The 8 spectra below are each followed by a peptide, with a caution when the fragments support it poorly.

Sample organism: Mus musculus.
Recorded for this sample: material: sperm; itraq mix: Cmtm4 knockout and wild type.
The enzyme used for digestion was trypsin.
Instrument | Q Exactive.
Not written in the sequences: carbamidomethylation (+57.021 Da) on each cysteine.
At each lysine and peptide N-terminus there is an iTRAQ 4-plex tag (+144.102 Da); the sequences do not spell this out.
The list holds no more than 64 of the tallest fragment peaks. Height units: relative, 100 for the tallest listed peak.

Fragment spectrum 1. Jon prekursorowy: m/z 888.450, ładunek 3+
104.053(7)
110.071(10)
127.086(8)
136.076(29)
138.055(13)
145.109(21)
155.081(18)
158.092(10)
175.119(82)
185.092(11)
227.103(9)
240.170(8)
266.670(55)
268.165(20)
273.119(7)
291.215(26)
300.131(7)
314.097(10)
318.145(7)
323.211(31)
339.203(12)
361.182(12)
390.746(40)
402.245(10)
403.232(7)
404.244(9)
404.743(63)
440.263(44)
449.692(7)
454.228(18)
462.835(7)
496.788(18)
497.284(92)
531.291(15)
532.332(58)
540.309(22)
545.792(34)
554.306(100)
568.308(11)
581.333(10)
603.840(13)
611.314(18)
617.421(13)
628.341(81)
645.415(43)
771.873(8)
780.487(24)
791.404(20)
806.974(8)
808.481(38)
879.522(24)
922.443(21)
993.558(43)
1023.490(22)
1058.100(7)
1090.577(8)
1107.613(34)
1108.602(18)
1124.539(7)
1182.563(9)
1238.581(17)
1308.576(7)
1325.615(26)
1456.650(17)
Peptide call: KDLYANNVMSGGTTMYPGIADR picked at isotope +1 (prob. 0.99)
Elemental formula: C109[13C]6H184N30[15N]2O36S2
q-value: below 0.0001
Ions assigned:
175.119 → y1
361.182 → y3
531.291 → y5
628.341 → y6
791.404 → y7
922.443 → y8
1023.490 → y9
1124.539 → y10
1238.581 → y12
1325.615 → y13
1456.650 → y14
532.332 → b2
266.670 → b2 2+
645.415 → b3
323.211 → b3 2+
808.481 → b4
404.743 → b4 2+
879.522 → b5
440.263 → b5 2+
993.558 → b6
497.284 → b6 2+
1107.613 → b7
554.306 → b7 2+
603.840 → b8 2+
158.092 → y1-NH3
273.119 → y2-NH3
611.314 → y6-NH3
1308.576 → y13-NH3
1090.577 → b7-NH3
545.792 → b7-NH3 2+
617.421 → a3
780.487 → a4
127.086 → PG-CO internal
155.081 → PG internal
268.165 → PGI internal
300.131 → ANN internal
318.145 → YPG internal
339.203 → PGIA internal
454.228 → PGIAD internal
104.053 → imm. M
136.076 → imm. Y
145.109 → whole tag

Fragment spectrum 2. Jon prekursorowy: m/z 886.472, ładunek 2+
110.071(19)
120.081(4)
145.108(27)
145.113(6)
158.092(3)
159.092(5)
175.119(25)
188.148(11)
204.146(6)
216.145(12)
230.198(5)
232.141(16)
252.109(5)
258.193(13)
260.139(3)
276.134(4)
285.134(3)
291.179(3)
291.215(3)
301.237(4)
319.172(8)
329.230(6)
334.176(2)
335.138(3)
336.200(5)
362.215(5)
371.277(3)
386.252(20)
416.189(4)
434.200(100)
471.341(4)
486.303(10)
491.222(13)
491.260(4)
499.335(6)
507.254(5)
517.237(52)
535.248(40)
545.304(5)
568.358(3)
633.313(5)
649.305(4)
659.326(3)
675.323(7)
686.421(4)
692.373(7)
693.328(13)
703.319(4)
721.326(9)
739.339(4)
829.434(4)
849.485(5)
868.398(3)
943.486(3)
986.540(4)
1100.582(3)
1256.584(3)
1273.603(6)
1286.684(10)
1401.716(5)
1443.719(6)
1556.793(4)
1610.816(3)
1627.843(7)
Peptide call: ALGIS(-h2o)NFNHFQIER (prob. 0.85)
Elemental formula: C78[13C]3H122N23[15N]O21
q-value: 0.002
Ions assigned:
175.119 → y1
545.304 → y4
692.373 → y5
829.434 → y6
943.486 → y7
1273.603 → y10
1443.719 → y12
1556.793 → y13
216.145 → b1
329.230 → b2
386.252 → b3
499.335 → b4
568.358 → b5
158.092 → y1-NH3
1256.584 → y10-NH3
188.148 → a1
301.237 → a2
471.341 → a4
110.071 → imm. H
120.081 → imm. F
145.108 → whole tag

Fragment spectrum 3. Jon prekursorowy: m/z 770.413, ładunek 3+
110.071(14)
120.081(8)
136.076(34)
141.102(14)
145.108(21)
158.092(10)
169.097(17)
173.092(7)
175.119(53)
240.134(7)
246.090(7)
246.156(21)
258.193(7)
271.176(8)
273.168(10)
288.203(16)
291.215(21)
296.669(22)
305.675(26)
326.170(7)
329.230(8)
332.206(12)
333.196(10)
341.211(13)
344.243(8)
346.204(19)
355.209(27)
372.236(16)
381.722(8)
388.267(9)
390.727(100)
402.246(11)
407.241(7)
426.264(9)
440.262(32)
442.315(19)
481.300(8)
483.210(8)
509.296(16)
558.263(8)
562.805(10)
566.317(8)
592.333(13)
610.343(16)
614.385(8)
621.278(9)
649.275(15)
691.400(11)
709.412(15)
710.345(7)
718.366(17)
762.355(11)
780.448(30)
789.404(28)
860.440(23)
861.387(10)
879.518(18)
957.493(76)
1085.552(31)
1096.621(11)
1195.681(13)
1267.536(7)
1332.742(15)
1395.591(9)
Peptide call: GGLHTVAVMNVGAPAAGMNAAVR picked at isotope +1 (prob. 0.99)
Elemental formula: C95[13C]3H166N31[15N]O28S2
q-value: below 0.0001
Ions assigned:
175.119 → y1
718.366 → y7
789.404 → y8
860.440 → y9
957.493 → y10
1085.552 → y12
372.236 → b3
509.296 → b4
610.343 → b5
305.675 → b5 2+
709.412 → b6
355.209 → b6 2+
780.448 → b7
390.727 → b7 2+
879.518 → b8
440.262 → b8 2+
562.805 → b10 2+
158.092 → y1-NH3
592.333 → b5-H2O
296.669 → b5-H2O 2+
691.400 → b6-H2O
346.204 → b6-H2O 2+
381.722 → b7-H2O 2+
344.243 → a3
481.300 → a4
141.102 → AP-CO internal
169.097 → AP internal
240.134 → APA internal
246.090 → MN internal
110.071 → imm. H
145.108 → whole tag

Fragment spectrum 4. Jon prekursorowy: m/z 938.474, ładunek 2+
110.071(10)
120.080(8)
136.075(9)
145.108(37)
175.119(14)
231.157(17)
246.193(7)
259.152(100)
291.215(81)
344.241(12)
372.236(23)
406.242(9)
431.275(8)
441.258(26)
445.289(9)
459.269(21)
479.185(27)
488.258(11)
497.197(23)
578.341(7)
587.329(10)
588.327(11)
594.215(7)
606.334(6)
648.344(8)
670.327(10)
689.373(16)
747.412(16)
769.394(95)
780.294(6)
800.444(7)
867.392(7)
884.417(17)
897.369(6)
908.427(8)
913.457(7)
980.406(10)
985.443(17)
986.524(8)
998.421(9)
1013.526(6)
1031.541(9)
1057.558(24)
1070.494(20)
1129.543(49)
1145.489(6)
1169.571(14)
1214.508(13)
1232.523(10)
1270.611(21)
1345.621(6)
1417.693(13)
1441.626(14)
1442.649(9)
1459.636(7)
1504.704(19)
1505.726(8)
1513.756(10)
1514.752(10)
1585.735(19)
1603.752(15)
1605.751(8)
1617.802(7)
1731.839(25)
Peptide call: NISFTVWDVGGQDK, carrying a sodium ion in place of a proton (+21.982 Da) at an undetermined site (prob. 0.90)
Ions assigned:
291.215 → y1
406.242 → y2
648.344 → y5
747.412 → y6
884.417 → y7
1070.494 → y8
1169.571 → y9
1270.611 → y10
1417.693 → y11
1504.704 → y12
1617.802 → y13
259.152 → b1
372.236 → b2
459.269 → b3
606.334 → b4
1129.543 → b8
1585.735 → b13
867.392 → y7-NH3
441.258 → b3-H2O
588.327 → b4-H2O
689.373 → b5-H2O
231.157 → a1
344.241 → a2
431.275 → a3
578.341 → a4
120.080 → imm. F
145.108 → whole tag

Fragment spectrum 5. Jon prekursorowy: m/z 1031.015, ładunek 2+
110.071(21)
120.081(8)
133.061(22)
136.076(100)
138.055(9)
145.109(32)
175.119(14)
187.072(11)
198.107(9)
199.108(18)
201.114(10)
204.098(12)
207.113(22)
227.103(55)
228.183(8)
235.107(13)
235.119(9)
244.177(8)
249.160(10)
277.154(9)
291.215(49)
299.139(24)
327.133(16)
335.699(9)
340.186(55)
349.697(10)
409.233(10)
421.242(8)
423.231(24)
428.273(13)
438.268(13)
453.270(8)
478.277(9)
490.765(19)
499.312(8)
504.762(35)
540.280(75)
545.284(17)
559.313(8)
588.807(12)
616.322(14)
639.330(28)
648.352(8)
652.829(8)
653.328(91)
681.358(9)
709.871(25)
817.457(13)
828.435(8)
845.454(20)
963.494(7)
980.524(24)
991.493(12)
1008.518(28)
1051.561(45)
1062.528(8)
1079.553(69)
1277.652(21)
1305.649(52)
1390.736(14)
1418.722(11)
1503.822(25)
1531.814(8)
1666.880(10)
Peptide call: RHPYFYAPELLYYAN (prob. 0.99)
Elemental formula: C98[13C]3H137N22[15N]O24
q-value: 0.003
Ions assigned:
133.061 → y1
204.098 → y2
438.268 → b2
845.454 → b5
1008.518 → b6
1079.553 → b7
540.280 → b7 2+
588.807 → b8 2+
1305.649 → b9
653.328 → b9 2+
1418.722 → b10
709.871 → b10 2+
1531.814 → b11
187.072 → y2-NH3
421.242 → b2-NH3
681.358 → b4-NH3
828.435 → b5-NH3
991.493 → b6-NH3
1062.528 → b7-NH3
817.457 → a5
980.524 → a6
1051.561 → a7
1277.652 → a9
1390.736 → a10
1503.822 → a11
199.108 → PE-CO internal
207.113 → YA-CO internal
227.103 → PE internal
235.107 → YA internal
235.119 → HP internal
249.160 → LY-CO internal
277.154 → LY internal
299.139 → YY-CO internal
327.133 → YY internal
340.186 → PEL internal
453.270 → PELL internal
110.071 → imm. H
120.081 → imm. F
136.076 → imm. Y
145.109 → whole tag

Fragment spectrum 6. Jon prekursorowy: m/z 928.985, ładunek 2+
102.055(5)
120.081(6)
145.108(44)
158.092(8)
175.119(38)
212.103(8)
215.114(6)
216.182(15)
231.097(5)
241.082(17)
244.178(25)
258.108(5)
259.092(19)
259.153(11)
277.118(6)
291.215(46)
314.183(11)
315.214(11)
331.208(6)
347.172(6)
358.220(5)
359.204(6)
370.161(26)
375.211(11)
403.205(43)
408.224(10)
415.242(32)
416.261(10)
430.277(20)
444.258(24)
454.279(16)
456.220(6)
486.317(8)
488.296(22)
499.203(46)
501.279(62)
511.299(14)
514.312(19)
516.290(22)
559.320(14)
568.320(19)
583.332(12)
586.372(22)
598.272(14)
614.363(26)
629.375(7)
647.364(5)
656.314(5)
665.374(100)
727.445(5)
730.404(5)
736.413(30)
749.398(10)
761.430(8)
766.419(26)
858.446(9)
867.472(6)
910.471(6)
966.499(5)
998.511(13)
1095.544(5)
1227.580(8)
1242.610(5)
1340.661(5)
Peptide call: VAEGIFETEAPGGYK picked at isotope +1 (prob. 0.99)
Elemental formula: C79[13C]6H130N18[15N]2O26
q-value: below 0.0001
Ions assigned:
291.215 → y1
454.279 → y2
511.299 → y3
568.320 → y4
665.374 → y5
736.413 → y6
966.499 → y8
1095.544 → y9
1242.610 → y10
244.178 → b1
315.214 → b2
444.258 → b3
501.279 → b4
614.363 → b5
761.430 → b6
216.182 → a1
416.261 → a3
586.372 → a5
212.103 → PGG internal
258.108 → AEG internal
102.055 → imm. E
120.081 → imm. F
145.108 → whole tag

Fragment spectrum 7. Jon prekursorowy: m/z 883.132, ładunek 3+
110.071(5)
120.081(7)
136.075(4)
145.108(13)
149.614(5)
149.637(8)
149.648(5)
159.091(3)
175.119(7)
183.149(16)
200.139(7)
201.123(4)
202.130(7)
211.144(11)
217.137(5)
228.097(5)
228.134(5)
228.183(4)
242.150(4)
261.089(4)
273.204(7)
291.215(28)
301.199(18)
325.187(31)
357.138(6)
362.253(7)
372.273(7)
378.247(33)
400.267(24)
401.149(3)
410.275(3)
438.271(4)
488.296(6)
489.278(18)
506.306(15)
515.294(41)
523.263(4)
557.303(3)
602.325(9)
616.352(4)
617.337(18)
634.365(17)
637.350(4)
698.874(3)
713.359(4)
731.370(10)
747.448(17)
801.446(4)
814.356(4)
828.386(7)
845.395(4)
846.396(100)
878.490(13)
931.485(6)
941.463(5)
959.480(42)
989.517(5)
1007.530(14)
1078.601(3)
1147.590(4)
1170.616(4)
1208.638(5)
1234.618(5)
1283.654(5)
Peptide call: GVVDSEDLPLNISREMLQQSK picked at isotope +1 (prob. 0.65); alternatively GVVDSEDLPLN(deam)ISREMLQQSK (prob. 0.25)
The 1 Da shift has two readings: isotope or deamidation.
Ions assigned under the best match:
291.215 → y1
378.247 → y2
506.306 → y3
634.365 → y4
747.448 → y5
878.490 → y6
1007.530 → y7
202.130 → b1
301.199 → b2
400.267 → b3
515.294 → b4
602.325 → b5
731.370 → b6
846.396 → b7
959.480 → b8
1283.654 → b11
488.296 → y3-H2O
489.278 → y3-NH3
616.352 → y4-H2O
617.337 → y4-NH3
989.517 → y7-H2O
713.359 → b6-H2O
828.386 → b7-H2O
941.463 → b8-H2O
273.204 → a2
372.273 → a3
931.485 → a8
183.149 → LP-CO internal
200.139 → LN-CO internal
201.123 → IS internal
211.144 → LP internal
228.134 → LN internal
242.150 → LQ internal
261.089 → EM internal
325.187 → PLN internal
438.271 → LPLN internal
145.108 → whole tag

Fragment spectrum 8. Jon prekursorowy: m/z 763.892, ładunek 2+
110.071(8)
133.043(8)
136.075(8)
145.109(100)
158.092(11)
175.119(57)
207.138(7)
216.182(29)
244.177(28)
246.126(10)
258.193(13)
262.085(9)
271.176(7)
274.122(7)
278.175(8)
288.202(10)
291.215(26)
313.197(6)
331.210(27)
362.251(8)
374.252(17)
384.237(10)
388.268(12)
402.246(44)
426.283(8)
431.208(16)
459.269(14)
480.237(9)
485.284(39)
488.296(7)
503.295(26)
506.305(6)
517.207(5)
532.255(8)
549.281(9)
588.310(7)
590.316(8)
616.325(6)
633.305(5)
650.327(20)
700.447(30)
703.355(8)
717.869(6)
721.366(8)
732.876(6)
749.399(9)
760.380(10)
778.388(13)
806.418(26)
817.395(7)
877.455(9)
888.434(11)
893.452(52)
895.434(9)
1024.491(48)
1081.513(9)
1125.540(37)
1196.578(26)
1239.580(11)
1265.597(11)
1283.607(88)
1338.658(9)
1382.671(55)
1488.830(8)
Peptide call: VSATMSGVTTCLR (prob. 0.99)
Elemental formula: C59[13C]3H111N18[15N]O21S2
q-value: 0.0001
Ions assigned:
175.119 → y1
288.202 → y2
549.281 → y4
650.327 → y5
749.399 → y6
806.418 → y7
893.452 → y8
1024.491 → y9
1125.540 → y10
1196.578 → y11
1283.607 → y12
244.177 → b1
331.210 → b2
402.246 → b3
503.295 → b4
721.366 → b6
778.388 → b7
877.455 → b8
1239.580 → b11
158.092 → y1-NH3
271.176 → y2-NH3
431.208 → y3-NH3
532.255 → y4-NH3
633.305 → y5-NH3
1265.597 → y12-H2O
313.197 → b2-H2O
384.237 → b3-H2O
485.284 → b4-H2O
616.325 → b5-H2O
703.355 → b6-H2O
760.380 → b7-H2O
216.182 → a1
374.252 → a3
246.126 → CL-CO internal
262.085 → TC internal
274.122 → CL internal
133.043 → imm. C(cam)
145.109 → whole tag